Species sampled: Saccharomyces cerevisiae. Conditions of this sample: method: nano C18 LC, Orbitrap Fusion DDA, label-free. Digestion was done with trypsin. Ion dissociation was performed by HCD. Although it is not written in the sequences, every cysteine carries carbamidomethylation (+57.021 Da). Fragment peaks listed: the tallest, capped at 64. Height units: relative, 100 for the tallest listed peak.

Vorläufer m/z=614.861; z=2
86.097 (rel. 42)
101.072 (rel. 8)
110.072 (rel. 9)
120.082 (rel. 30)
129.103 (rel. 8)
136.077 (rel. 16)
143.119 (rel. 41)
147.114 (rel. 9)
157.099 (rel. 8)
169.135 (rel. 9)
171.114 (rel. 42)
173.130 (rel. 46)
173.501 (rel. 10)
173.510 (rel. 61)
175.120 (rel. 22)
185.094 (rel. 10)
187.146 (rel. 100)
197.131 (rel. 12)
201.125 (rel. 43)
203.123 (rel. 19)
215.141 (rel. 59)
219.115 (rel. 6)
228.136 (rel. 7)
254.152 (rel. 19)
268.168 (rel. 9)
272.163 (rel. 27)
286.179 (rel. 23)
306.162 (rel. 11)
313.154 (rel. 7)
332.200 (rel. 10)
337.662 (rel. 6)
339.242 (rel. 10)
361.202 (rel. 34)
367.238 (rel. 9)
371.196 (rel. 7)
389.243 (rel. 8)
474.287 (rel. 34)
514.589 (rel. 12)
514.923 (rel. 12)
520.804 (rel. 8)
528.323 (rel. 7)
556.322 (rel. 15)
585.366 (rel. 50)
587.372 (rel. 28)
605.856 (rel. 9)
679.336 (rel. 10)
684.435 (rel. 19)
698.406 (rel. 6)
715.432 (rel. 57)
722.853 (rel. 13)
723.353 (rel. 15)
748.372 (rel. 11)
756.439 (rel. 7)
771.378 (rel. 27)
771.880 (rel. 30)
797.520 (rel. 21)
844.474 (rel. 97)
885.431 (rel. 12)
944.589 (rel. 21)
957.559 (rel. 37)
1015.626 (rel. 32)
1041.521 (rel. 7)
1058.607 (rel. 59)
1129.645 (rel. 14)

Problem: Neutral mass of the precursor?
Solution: Computed: 1227.707 Da. Method: (m/z − 1.00728) × 2.

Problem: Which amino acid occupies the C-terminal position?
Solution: That is arginine (R).

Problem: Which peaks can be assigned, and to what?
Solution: L/I immonium (86.097), Q immonium (101.072), a2 (143.119), b2 (171.114), y1 (175.120), b3-H2O (254.152), b3 (272.163), y2 (361.202), b4-H2O (367.238), int. LEQ (371.196), y3 (474.287), y8-H2O++ (520.804), y9-H2O++ (556.322), y4 (587.372), precursor-H2O++ (605.856), y5-NH3 (698.406), y5 (715.432), y6 (844.474), y7 (957.559), y8 (1058.607), y9 (1129.645)

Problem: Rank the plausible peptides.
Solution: VATLEQILWR (confidence 99%)
Further peaks fit a co-eluting peptide: TLAFLVPVIEK (2+, m/z 615.38): y1 (147.114), b2 (215.141), b3 (286.179), y3 (389.243), y5 (585.366), y6 (684.435), y7 (797.520), y8 (944.589), y9 (1015.626)